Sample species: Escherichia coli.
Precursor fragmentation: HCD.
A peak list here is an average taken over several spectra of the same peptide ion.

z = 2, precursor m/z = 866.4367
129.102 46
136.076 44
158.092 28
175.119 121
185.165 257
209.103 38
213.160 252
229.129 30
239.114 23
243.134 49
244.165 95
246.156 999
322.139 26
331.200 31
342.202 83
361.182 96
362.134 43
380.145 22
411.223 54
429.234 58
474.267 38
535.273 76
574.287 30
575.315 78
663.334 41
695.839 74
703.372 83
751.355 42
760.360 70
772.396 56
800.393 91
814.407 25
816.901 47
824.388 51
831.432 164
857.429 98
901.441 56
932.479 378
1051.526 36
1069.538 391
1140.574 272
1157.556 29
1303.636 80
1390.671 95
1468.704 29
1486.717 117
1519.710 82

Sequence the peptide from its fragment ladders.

A precursor at m/z 866.4367 with charge 2+ means a neutral mass of 1730.859 Da.

From a start of water plus a proton (19.018), the y ions read from the C-terminal end:
y1 175.119: +156.101 = R
y2 246.156: +71.037 = A
y3 361.182: +115.026 = D
y4 474.267: +113.085 = L/I
y5 575.315: +101.048 = T
y6 703.372: +128.057 = Q
y7 831.432: +128.060 = Q
y8 932.479: +101.047 = T
y9 1069.538: +137.059 = H
y10 1140.574: +71.036 = A
y11 1303.636: +163.062 = Y
y12 1390.671: +87.035 = S
y13 1519.710: +129.039 = E
Interval from the last y ion to the full peptide (MH+): 212.16 = possibly L/I + V

b series, read from the N-terminus, beginning at a proton (1.007):
b2 213.160: +212.153 = possibly L/I + V
b3 342.202: +129.042 = E
b4 429.234: +87.032 = S
b6 663.334: +234.100 = possibly A + Y, or F + S, or H + P
b7 800.393: +137.059 = H
b8 901.441: +101.048 = T
b10 1157.556: +256.115 = maybe Q + Q
b 1486.717: +329.161 = residues left unassigned
End of the b ladder to MH+ - H2O: 227.14 = possibly A + R, or L/I + N, or Q + V

Combined: [212.153 Da]ESYAHTQQTLDAR. These steps give only the mass of each gap. Each L may be isoleucine.

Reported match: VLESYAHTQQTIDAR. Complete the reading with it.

The gap of 212.153 is VL, calculated 212.152.
Its calculated mass is 1730.859 Da, and the precursor gives 1730.859.

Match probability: 0.99
What each peak is:
m/z 136.076: immonium Y
m/z 158.092: y1-NH3
m/z 175.119: y1
m/z 185.165: a2
m/z 209.103: int. AH
m/z 213.160: b2
m/z 229.129: y2-NH3
m/z 239.114: int. HT
m/z 243.134: int. LE
m/z 246.156: y2
m/z 322.139: int. SYA
m/z 342.202: b3
m/z 361.182: y3
m/z 362.134: int. ESY-H2O
m/z 380.145: int. ESY
m/z 411.223: b4-H2O
m/z 429.234: b4
m/z 474.267: y4
m/z 535.273: y9^2
m/z 574.287: b5-H2O
m/z 575.315: y5
m/z 663.334: b6
m/z 695.839: y12^2
m/z 703.372: y6
m/z 751.355: y13-H2O^2
m/z 760.360: y13^2
m/z 772.396: a7
m/z 800.393: b7
m/z 814.407: y7-NH3
m/z 816.901: y14^2
m/z 831.432: y7
m/z 857.429: precursor-H2O^2
m/z 901.441: b8
m/z 932.479: y8
m/z 1051.526: y9-H2O
m/z 1069.538: y9
m/z 1140.574: y10
m/z 1157.556: b10
m/z 1303.636: y11
m/z 1390.671: y12
m/z 1468.704: b13-H2O
m/z 1486.717: b13
m/z 1519.710: y13